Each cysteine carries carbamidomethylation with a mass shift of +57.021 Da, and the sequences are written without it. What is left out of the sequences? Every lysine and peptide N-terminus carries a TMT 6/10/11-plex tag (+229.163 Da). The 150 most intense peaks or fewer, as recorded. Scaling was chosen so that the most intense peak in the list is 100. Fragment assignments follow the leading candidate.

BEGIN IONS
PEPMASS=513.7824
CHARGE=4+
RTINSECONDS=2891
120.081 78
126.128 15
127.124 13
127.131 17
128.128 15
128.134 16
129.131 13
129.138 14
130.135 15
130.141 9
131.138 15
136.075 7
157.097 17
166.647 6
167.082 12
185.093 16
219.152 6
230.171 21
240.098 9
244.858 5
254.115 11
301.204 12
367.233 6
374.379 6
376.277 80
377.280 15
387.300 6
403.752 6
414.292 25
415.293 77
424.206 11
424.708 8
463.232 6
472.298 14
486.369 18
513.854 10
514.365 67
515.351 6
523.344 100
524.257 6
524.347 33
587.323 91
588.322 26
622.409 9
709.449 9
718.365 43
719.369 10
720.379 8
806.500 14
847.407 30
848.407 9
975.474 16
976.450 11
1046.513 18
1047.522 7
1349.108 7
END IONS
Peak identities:
120.081: immonium F
126.128: reporter
127.124: reporter
127.131: reporter
128.128: reporter
128.134: reporter
129.131: reporter
129.138: reporter
130.135: reporter
130.141: reporter
131.138: reporter
157.097: int SP-CO
167.082: int SP-H2O
185.093: int SP
230.171: intact tag
376.277: y1
377.280: y1 13C
403.752: y5++
472.298: b2
523.344: y2
524.347: y2 13C
587.323: b3
588.322: b3 13C
622.409: y3
709.449: y4
718.365: b4
719.369: b4 13C
806.500: y5
847.407: b5
848.407: b5 13C
975.474: b6
1046.513: b7
1047.522: b7 13C
Rank 1: LEDMEQALSPSVFK
Posterior probability: 0.99
PTMs: only the fixed ones; Elemental formula: C86[13C]8H152N18[15N]2O28S; Calculated monoisotopic mass: 2051.1015 Da; Mass error: -0.5 ppm; Matched intensity: 71%; Bonds covered: 11 of 13; Source protein: Plasma protease C1 inhibitor (SERPING1, P05155); Location: 367-380; Taxon: Homo sapiens; Neutral mass: 2051.100 Da; Order taken from the database: L1-E2, L8-S9

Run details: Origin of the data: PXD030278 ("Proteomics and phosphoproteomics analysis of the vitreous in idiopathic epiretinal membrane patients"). The sample derives from Homo sapiens. Recorded for this sample: material: vitreous humor. enzyme=trypsin. Instrument: Orbitrap Exploris 480 (fragmentation by HCD).